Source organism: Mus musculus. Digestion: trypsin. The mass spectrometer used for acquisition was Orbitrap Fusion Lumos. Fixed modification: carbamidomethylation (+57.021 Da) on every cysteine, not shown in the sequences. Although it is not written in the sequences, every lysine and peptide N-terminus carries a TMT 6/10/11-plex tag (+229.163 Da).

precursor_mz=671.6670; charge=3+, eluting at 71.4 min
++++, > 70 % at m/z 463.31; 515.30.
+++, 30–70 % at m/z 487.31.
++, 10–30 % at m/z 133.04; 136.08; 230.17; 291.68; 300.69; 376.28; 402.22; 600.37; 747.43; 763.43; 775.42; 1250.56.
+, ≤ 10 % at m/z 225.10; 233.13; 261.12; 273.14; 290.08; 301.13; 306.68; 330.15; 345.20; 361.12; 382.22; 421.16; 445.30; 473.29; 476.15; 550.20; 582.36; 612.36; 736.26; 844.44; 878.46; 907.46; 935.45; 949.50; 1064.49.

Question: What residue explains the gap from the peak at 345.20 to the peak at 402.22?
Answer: The residue mass of glycine (G) is 57.02, which matches the gap of 57.02.

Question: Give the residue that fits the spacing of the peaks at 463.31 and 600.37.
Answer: The observed gap, 137.06, agrees with the residue mass of histidine (H), 137.06.

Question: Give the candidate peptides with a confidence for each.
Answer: DGLPYCEADYHSK
Reliability: 99%
Runners-up: none in contention

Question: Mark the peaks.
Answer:
133.04 imm C(cam)
136.08 imm Y
225.10 HS internal
230.17 tag ion
233.13 PY-CO internal
261.12 PY internal
273.14 YH-CO internal
290.08 CE internal
291.68 y3-H2O^2
300.69 y3^2
301.13 YH internal
345.20 b1
361.12 CEA internal
376.28 y1
382.22 y4^2
402.22 b2
421.16 PYC internal
445.30 y2-H2O
463.31 y2
476.15 CEAD internal
487.31 a3
515.30 b3
550.20 PYCE internal
582.36 y3-H2O
600.37 y3
612.36 b4
736.26 PYCEAD internal
747.43 a5
763.43 y4
775.42 b5
878.46 y5
907.46 a6
935.45 b6
949.50 y6
1064.49 b7
1250.56 b9

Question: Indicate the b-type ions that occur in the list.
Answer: b1, b2, b3, b4, b5, b6, b7 and b9.

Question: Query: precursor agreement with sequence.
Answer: The mass error is +3.8 ppm, as the calculated m/z is 671.6645.

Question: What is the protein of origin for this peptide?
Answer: Actin-binding LIM protein 2 (Ablim2, Q8BL65), residues 195 to 207.